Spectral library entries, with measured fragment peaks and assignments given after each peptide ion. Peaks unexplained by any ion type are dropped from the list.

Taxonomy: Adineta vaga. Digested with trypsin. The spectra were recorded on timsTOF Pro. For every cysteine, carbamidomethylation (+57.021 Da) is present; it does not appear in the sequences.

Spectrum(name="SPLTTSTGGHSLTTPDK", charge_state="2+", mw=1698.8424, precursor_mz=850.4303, ions=[(298.180, 24, "b3"), (359.194, 100, "y3"), (371.228, 16, "a4"), (381.217, 11, "b4-H2O"), (399.223, 58, "b4"), (460.239, 44, "y4"), (482.262, 46, "b5-H2O"), (543.279, 10, "y5-H2O"), (557.277, 6, "y11(2+)"), (561.286, 34, "y5"), (569.294, 16, "b6-H2O"), (651.326, 11, "y13(2+)"), (662.337, 10, "b14-H2O(2+)"), (670.343, 20, "b7-H2O"), (674.372, 16, "y6"), (688.348, 8, "b7"), (693.339, 13, "y14-NH3(2+)"), (701.846, 36, "y14(2+)"), (702.346, 37, "y14(2+) M+1"), (727.355, 6, "b8-H2O"), (749.383, 7, "y15-H2O(2+)"), (758.388, 29, "y15(2+)"), (761.406, 22, "y7"), (806.913, 17, "y16(2+)"), (841.425, 42, "p-H2O(2+)"), (841.924, 55, "p-NH3(2+)"), (898.464, 26, "y8"), (911.454, 6, "a10"), (939.454, 18, "b10"), (955.485, 24, "y9"), (1012.503, 50, "y10"), (1113.554, 27, "y11"), (1114.559, 28, "y11 M+1"), (1139.576, 15, "b12"), (1200.584, 35, "y12"), (1240.616, 15, "b13"), (1301.635, 19, "y13"), (1323.655, 13, "b14-H2O"), (1402.684, 19, "y14")])
ID confidence: 0.99

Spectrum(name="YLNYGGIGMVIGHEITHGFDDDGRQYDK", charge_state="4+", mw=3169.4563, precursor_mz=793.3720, ions=[(249.160, 70, "a2"), (250.119, 23, "int NY-CO"), (277.155, 57, "b2"), (278.114, 10, "int NY"), (285.154, 10, "int GGIG"), (391.198, 67, "b3"), (392.159, 22, "int NYGG"), (526.269, 35, "a4"), (554.260, 14, "b4"), (611.285, 15, "b5"), (644.958, 13, "y16(3+)"), (668.312, 9, "b6"), (679.339, 12, "b13-H2O(2+)"), (701.657, 16, "y18(3+)"), (726.820, 14, "y12(2+)"), (766.387, 32, "y6"), (789.118, 26, "p-NH3(4+)"), (797.364, 43, "y21(3+)"), (835.063, 16, "y22(3+)"), (854.075, 27, "y23(3+)"), (873.076, 85, "y24(3+)"), (881.419, 20, "y7"), (898.401, 14, "y15(2+)"), (898.902, 23, "y15(2+) M+1"), (927.428, 51, "y25(3+)"), (927.765, 100, "y25(3+) M+1"), (965.444, 82, "y26(3+)"), (966.927, 9, "y16(2+)"), (967.434, 13, "y16(2+) M+1"), (969.456, 10, "b9"), (995.439, 62, "y17(2+)"), (1003.144, 18, "y27(3+)"), (1051.984, 54, "y18(2+)"), (1101.514, 28, "y19(2+)"), (1167.033, 17, "y20(2+)"), (1187.042, 9, "y21-NH3(2+)"), (1195.545, 67, "y21(2+)"), (1309.113, 41, "y24(2+)"), (1315.548, 13, "y11")])
ID confidence: 0.99